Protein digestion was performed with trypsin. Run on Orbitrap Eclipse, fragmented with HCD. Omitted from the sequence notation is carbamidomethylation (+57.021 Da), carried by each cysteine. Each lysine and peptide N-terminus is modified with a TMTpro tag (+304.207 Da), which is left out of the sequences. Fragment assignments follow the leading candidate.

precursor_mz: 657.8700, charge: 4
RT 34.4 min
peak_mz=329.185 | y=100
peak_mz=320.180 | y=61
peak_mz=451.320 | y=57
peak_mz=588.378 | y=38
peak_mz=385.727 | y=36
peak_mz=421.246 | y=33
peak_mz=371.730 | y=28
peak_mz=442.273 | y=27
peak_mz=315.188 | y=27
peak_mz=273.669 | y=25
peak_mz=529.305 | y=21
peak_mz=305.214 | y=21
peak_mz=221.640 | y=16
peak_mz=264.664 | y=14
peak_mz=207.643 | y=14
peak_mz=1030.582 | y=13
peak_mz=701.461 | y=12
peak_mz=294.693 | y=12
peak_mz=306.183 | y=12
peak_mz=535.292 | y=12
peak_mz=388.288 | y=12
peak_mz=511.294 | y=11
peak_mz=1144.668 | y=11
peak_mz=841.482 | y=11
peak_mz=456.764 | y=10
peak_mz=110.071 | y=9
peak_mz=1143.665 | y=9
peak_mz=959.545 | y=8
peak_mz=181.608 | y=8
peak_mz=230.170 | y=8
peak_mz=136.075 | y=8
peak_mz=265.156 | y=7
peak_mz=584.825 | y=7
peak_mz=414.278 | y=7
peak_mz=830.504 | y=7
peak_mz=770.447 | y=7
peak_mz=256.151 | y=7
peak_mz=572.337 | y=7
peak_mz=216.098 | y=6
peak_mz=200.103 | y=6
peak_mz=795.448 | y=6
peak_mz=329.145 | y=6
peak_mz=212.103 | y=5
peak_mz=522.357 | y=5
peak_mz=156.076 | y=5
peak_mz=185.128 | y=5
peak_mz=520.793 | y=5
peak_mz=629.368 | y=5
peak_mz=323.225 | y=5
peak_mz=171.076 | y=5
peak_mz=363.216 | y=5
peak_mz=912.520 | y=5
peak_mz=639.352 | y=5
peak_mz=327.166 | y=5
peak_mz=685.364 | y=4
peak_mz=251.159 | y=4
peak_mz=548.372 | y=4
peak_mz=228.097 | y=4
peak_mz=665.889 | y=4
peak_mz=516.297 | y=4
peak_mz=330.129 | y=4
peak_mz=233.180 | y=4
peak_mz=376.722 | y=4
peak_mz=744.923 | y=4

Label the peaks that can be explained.
329.19 (b3++); 320.18 (b3-H2O++); 451.32 (y1); 588.38 (y2); 385.73 (b4++); 421.25 (b5++); 442.27 (b1); 529.31 (b2); 305.21 (intact tag); 221.64 (b1++); 1030.58 (y6); 701.46 (y3); 294.69 (y2++); 511.29 (b2-H2O); 1144.67 (y7 isotope); 841.48 (b5); 456.76 (b6++); 110.07 (imm H); 1143.67 (y7); 959.55 (y5); 265.16 (b2++); 414.28 (a1); 830.50 (y4); 770.45 (b4); 256.15 (b2-H2O++); 572.34 (y7++); 216.10 (int SQ); 200.10 (int AQ); 185.13 (int IA); 520.79 (b7++); 629.37 (a3); 912.52 (b6); 639.35 (b3-H2O); 330.13 (int AEE); 376.72 (b4-H2O++)

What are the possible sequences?
1. HSQIAAQTSASVLAEELHK	0.99

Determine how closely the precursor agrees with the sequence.
The expected m/z is 657.8705, making the error -0.7 ppm.